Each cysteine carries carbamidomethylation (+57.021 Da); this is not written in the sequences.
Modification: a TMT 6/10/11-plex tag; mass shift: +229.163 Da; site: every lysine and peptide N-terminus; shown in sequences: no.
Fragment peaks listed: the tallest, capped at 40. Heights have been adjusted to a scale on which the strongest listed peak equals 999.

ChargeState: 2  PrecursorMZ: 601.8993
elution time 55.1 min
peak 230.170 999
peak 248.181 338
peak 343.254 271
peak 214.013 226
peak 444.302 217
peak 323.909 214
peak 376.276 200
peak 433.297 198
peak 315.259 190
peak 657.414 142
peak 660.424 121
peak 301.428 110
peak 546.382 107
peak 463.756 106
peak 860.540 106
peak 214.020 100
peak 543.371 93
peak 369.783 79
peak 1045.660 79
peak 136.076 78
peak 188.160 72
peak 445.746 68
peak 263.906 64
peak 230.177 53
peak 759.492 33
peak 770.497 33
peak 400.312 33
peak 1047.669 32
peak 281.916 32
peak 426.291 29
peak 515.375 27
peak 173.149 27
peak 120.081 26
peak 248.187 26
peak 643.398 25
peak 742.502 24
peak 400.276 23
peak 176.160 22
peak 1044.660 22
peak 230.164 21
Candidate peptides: {"LTVNLGK": "fairly confident, 85%", "ITVNLGK": "doubtful, 10%"}
Mods: only the fixed ones | Formula: C49[13C]8H101N11[15N]2O14 | Calculated mass: 1201.7800 Da | Error: +3.4 ppm | Cleavages seen: 6 of 6 | Neutral mass: 1201.784 Da
Fragment assignments, taking the likeliest candidate: 376.276 y1 +K | 433.297 y2 +G | 546.382 y3 +L | 660.424 y4 +N | 759.492 y5 +V | 860.540 y6 +T | 343.254 b1 +L | 444.302 b2 +T | 543.371 b3 +V | 657.414 b4 +N | 770.497 b5 +L | 643.398 y4-17 | 426.291 b2-18 | 315.259 a1 | 515.375 a3 | 742.502 a5 | 230.170 tag ion

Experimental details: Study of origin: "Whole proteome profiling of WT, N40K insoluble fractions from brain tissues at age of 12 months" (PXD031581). The sample was prepared from Mus musculus. Recorded for this sample: run type: fraction series; material: hippocampus; time: 12 months of age; extract: RIPA-insoluble fraction (8 M urea, 2% SDS); tmt mix: wild type and N40K transgenic; fraction: 32. Proteolytic enzyme: trypsin. Which instrument and fragmentation? Q Exactive HF and HCD.